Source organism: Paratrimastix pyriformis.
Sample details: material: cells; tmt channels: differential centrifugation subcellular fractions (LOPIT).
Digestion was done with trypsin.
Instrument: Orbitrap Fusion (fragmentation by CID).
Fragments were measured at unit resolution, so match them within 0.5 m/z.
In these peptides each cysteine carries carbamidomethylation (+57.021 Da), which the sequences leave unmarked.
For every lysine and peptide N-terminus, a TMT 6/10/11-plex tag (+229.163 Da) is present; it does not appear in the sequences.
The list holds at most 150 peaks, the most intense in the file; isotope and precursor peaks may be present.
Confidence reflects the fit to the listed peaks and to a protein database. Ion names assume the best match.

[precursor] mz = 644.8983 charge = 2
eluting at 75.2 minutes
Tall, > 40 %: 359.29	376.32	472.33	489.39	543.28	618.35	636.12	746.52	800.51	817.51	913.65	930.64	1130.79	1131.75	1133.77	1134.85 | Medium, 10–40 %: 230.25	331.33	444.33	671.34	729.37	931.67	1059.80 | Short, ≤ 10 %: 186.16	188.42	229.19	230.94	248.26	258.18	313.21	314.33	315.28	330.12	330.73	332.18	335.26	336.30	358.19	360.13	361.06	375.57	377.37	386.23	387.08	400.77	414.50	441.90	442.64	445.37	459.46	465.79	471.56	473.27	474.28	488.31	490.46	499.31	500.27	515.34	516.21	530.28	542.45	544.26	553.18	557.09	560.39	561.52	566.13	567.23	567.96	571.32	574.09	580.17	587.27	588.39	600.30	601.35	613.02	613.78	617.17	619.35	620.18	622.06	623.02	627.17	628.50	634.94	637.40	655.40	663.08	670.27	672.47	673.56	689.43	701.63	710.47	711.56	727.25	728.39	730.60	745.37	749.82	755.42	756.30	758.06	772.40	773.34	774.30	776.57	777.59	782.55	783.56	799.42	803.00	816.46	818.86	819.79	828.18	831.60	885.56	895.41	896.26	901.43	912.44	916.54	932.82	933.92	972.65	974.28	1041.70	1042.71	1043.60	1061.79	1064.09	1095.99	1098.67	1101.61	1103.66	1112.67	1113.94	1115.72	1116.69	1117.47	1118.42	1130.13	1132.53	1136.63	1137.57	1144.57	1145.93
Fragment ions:
- y1, 376.32
- y2, 489.39
- y3, 618.35
- y4, 746.52
- y5, 817.51
- y6, 930.64
- b1, 359.29
- b2, 472.33
- b3, 543.28
- b4, 671.34
- b5, 800.51
- b6, 913.65
- y4-H2O, 728.39
- y4-NH3, 729.37
- a1, 331.33
- a2, 444.33
- a3, 515.34
- a5, 772.40
- a6, 885.56
- prec-H2O^2+, 636.12
- b1 iso1, 360.13
- y1 iso1, 377.37
- b2 iso1, 473.27
- y2 iso1, 490.46
- b3 iso1, 544.26
- y3 iso1, 619.35
- b4 iso1, 672.47
- y6 iso1, 931.67
Peptide: EIAQEIK
Conf.: 99%
Lower-ranked matches: none
Modifications: only the fixed ones
Monoisotopic mass: 1287.7804 Da
Precursor mass error: +1.3 ppm
Intensity explained: 69%
Cleavages seen: 6 of 6
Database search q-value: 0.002
Protein match: Histone H3 (PAPYR_6169, A0ABQ8UG10)
Protein positions: 74-80
Precursor neutral mass: 1287.782 Da